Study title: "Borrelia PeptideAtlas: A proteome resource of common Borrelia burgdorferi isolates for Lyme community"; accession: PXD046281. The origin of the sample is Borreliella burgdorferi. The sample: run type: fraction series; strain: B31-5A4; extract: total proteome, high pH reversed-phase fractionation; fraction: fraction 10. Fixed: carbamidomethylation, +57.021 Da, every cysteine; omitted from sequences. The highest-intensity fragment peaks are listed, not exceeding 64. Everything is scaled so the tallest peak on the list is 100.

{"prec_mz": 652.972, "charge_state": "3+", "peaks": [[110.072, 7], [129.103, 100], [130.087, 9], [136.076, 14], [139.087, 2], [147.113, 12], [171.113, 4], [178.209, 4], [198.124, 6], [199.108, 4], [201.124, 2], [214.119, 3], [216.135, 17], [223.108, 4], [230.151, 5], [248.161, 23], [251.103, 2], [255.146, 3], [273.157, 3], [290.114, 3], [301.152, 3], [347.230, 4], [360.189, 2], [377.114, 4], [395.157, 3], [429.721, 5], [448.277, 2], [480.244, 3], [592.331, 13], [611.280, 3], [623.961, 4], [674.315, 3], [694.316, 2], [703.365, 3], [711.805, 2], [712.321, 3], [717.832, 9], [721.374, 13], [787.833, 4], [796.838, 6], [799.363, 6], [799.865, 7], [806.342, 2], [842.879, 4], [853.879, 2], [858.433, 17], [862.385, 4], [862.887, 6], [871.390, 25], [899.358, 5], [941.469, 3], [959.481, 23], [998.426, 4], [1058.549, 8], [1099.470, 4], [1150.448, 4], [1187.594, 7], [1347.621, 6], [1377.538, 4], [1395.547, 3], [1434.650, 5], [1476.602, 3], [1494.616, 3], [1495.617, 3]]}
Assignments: -
Best hit: no confident match